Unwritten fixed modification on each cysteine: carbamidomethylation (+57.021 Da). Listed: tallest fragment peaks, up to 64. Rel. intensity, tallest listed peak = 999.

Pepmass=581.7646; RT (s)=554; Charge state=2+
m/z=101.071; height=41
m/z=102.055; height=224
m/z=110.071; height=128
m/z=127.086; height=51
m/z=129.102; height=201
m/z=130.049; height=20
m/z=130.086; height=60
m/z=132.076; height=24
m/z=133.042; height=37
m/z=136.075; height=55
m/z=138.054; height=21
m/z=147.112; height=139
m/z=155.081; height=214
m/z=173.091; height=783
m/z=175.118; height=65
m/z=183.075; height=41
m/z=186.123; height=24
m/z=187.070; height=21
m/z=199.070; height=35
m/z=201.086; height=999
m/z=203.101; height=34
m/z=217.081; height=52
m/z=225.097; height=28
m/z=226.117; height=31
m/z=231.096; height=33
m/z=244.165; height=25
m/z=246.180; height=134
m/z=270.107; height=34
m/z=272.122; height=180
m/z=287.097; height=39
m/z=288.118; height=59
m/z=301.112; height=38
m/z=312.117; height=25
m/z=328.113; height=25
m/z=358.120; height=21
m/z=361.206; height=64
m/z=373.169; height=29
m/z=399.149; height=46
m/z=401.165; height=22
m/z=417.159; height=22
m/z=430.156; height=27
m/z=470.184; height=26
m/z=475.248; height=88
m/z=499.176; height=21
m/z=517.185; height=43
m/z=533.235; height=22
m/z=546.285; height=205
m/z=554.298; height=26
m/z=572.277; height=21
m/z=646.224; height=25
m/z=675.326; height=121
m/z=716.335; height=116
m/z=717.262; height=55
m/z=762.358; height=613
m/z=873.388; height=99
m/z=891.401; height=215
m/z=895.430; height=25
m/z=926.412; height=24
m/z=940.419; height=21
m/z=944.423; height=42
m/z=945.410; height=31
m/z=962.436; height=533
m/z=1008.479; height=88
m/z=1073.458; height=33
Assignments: 102.055 is Imm-E | 129.102 is y1-H2O | 130.086 is y1-NH3 | 147.112 is y1 | 173.091 is a2 | 183.075 is b2-H2O | 199.070 is internal ES-H2O | 201.086 is b2 | 217.081 is internal ES | 246.180 is y2 | 270.107 is internal AES-H2O | 272.122 is b3 | 288.118 is internal AES | 301.112 is internal AND | 361.206 is y3 | 373.169 is y7-NH3^2+ | 401.165 is b4 | 417.159 is internal EAES | 430.156 is internal EAND | 470.184 is b5-H2O | 475.248 is y4 | 546.285 is y5 | 675.326 is y6 | 762.358 is y7 | 873.388 is y8-H2O | 891.401 is y8 | 944.423 is y9-H2O | 945.410 is y9-NH3 | 962.436 is y9
Hits:
- AEAESEANDVK [0.99]
Mods: none
Chemical formula: C46H75N13O22
Mass error: -0.3 ppm
Share of listed intensity explained: 77%
Bond coverage: 9 of 10
Source protein: Putative E3 ubiquitin-protein ligase UBR7 (LOC116305656, A0A6P8IWM6)
Residues: 229-239
Observed mass: 1161.515 Da
Residues the ladder does not order: A1-E2

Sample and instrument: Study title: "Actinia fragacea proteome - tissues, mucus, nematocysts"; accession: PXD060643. Organism of origin: Actinia fragacea. The protease used was trypsin. Measured on Q Exactive HF.